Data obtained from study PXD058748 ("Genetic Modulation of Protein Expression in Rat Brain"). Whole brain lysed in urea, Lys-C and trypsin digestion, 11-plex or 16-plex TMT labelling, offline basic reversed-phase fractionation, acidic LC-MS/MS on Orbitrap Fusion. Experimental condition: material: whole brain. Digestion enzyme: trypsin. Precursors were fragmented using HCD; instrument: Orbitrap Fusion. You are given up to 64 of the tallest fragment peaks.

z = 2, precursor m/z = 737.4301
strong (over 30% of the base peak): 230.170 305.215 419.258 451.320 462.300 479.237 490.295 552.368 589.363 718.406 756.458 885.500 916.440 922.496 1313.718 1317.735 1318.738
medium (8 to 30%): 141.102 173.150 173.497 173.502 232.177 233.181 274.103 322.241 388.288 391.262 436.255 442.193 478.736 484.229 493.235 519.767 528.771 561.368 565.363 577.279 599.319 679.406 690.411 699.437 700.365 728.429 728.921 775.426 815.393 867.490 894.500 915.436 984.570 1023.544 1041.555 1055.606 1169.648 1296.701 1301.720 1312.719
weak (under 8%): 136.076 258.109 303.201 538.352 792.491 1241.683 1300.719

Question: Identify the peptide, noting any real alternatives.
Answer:
- (+304.21)-NAVEGFTK(+304.21), probability 99%

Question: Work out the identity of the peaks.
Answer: 419.258 = b(1) | 490.295 = b(2) | 451.320 = y(1) | 305.215 = tag ion | 589.363 = b(3) | 756.458 = y(4) | 718.406 = b(4) | 885.500 = y(5) | 552.368 = y(2) | 462.300 = a(2) | 922.496 = b(6) | 775.426 = b(5) | 894.500 = a(6) | 984.570 = y(6) | 561.368 = a(3) | 1055.606 = y(7) | 699.437 = y(3) | 391.262 = a(1) | 867.490 = y(5)-H2O | 1023.544 = b(7) | 690.411 = a(4) | 728.921 = parent-NH3++ | 728.429 = parent-H2O++

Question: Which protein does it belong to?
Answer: von Willebrand factor A domain-containing protein 5A (Vwa5al1, D4A1U8), residues 888 to 895.

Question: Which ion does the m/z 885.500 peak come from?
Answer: Peak m/z 885.500 -> y(5): the last 5 residues (EGFTK), charge 1+.

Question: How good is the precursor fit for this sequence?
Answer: Compared with the calculated m/z (737.4315), the error amounts to -1.9 ppm.

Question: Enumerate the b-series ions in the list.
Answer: b1, b2, b3, b4, b5, b6 and b7.